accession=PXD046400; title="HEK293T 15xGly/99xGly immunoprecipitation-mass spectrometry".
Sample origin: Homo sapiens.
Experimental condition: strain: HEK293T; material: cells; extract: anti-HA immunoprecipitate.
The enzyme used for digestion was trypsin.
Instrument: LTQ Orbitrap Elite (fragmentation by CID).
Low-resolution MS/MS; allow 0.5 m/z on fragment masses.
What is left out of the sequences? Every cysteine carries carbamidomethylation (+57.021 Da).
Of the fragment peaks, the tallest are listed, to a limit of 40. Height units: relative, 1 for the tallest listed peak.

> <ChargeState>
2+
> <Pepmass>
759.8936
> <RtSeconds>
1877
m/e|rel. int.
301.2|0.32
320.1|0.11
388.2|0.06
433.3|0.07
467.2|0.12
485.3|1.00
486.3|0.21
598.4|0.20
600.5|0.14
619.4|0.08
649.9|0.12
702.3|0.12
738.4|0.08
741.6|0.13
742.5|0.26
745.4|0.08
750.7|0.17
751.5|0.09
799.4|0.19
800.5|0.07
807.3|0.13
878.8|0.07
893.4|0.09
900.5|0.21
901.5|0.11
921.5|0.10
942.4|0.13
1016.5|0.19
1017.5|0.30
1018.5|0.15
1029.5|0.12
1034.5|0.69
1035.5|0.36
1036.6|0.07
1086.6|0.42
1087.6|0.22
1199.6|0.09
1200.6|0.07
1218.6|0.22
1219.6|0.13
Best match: GYVLGETSNLPSPGK
How sure: very strong
Modified residues: none
Formula: C67H107N17O23
Theoretical neutral mass: 1517.7726 Da
Share of listed intensity explained: 87%
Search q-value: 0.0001
Source protein: DNA-dependent metalloprotease SPRTN (SPRTN, Q9H040)
Species: Homo sapiens
Neutral mass: 1517.773 Da
Order not fixed by the main ion series: G1-Y2, P13-K15
Peak annotations: 301.2 -> y3, 320.1 -> b3, 388.2 -> y4, 433.3 -> b4, 467.2 -> y5-18, 485.3 -> y5, 486.3 -> y5 isotope, 598.4 -> y6, 600.5 -> y12^2, 619.4 -> b6, 649.9 -> y13^2, 702.3 -> b7-18, 750.7 -> precursor-18^2, 799.4 -> y8, 800.5 -> y8 isotope, 807.3 -> b8, 893.4 -> a9, 900.5 -> y9, 901.5 -> y9 isotope, 921.5 -> b9, 1016.5 -> b10-18, 1017.5 -> b10-17, 1018.5 -> b10-17 isotope, 1029.5 -> y10, 1034.5 -> b10, 1035.5 -> b10 isotope, 1086.6 -> y11, 1087.6 -> y11 isotope, 1199.6 -> y12, 1218.6 -> b12, 1219.6 -> b12 isotope